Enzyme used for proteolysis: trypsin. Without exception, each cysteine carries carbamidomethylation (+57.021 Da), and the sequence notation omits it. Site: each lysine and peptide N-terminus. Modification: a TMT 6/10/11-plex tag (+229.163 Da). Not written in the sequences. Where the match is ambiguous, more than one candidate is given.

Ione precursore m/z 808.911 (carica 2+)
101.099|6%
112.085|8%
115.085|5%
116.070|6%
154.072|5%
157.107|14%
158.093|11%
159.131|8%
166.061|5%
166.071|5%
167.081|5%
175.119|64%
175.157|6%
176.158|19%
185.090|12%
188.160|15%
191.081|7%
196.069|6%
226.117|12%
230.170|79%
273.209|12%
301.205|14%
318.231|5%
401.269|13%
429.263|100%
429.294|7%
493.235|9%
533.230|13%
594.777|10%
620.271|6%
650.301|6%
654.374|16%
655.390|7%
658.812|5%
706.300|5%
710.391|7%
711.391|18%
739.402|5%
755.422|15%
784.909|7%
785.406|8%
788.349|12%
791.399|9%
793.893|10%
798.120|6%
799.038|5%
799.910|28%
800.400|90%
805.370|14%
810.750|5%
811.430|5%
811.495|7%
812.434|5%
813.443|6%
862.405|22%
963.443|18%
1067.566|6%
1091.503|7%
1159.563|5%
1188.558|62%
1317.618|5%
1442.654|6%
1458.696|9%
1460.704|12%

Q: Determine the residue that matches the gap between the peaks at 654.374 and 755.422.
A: The two peaks differ by 101.048; this matches threonine (T), residue mass 101.048.

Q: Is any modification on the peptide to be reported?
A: Nope.

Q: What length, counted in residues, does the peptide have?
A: Number of residues: 15.

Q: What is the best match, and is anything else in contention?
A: AQPQTGPSAGSGSSR
Probability correct: 99%

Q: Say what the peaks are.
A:
157.107 y1-H2O+
158.093 y1-NH3+
167.081 PS-H2O internal
175.119 y1+
185.090 PS internal
226.117 QP internal
230.170 whole tag
273.209 a1+
301.205 b1+
401.269 a2+
429.263 b2+
493.235 y5+
533.230 y6-NH3+
594.777 y13++
650.301 y14-NH3++
654.374 b4+
658.812 y14++
755.422 b5+
788.349 y9-NH3+
799.910 precursor-H2O++
800.400 precursor-NH3++
805.370 y9+
812.434 b6+
862.405 y10+
963.443 y11+
1067.566 b9+
1091.503 y12+
1188.558 y13+